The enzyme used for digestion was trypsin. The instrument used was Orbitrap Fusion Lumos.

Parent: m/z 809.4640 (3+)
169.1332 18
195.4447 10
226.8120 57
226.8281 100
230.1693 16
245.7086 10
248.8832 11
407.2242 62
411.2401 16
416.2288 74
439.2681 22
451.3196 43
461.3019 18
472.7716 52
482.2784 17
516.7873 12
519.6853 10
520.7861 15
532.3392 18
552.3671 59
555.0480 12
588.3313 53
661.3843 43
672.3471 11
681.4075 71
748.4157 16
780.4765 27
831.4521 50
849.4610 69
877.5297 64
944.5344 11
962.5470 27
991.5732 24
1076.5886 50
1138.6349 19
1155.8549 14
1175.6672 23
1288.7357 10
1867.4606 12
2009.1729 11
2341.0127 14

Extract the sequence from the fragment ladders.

The precursor has m/z 809.4640 and charge 3+, which gives a neutral mass of 2425.370 Da.

y series, reading in from the C-terminus, initial value water plus a proton (19.018):
y1 451.3196: +432.3018 = K(+304.21)
y2 552.3671: +101.0475 = T
y3 681.4075: +129.0404 = E
y4 780.4765: +99.0690 = V
y5 877.5297: +97.0532 = P
y6 991.5732: +114.0435 = N
y7 1138.6349: +147.0617 = F
Going from the last y ion to the whole peptide (MH+): 1287.74 = a gap of unknown composition

b ions: N-terminus first, starting mass one proton (1.007):
b ion 461.3019: +460.2946 = tentatively R, or G + V, after taking off the terminal +304.21, order unknown
b ion 532.3392: +71.0373 = A
b ion 661.3843: +129.0451 = E
b ion 748.4157: +87.0314 = S
b ion 849.4610: +101.0453 = T
b ion 962.5470: +113.0860 = L/I
b ion 1076.5886: +114.0416 = N
b ion 1175.6672: +99.0786 = V
b ion 1288.7357: +113.0685 = L/I

These steps get as far as [gap 460.2946]AESTLNVLFNPVETK[TMTpro], leaving the gaps open. Read L as L or I.

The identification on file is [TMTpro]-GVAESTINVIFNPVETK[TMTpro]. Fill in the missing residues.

[TMTpro]-GV weighs 460.297, for the gap of 460.2946.
Its calculated mass is 2425.371 Da, and the precursor gives 2425.370.

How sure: confident
Identified fragments:
y(5)++: 439.2681
y(1): 451.3196
b(2): 461.3019
b(3): 532.3392
y(2): 552.3671
b(4): 661.3843
y(3): 681.4075
b(5): 748.4157
y(4): 780.4765
b(6)-H2O: 831.4521
b(6): 849.4610
y(5): 877.5297
b(7)-H2O: 944.5344
b(7): 962.5470
y(6): 991.5732
b(8): 1076.5886
y(7): 1138.6349
b(9): 1175.6672
b(10): 1288.7357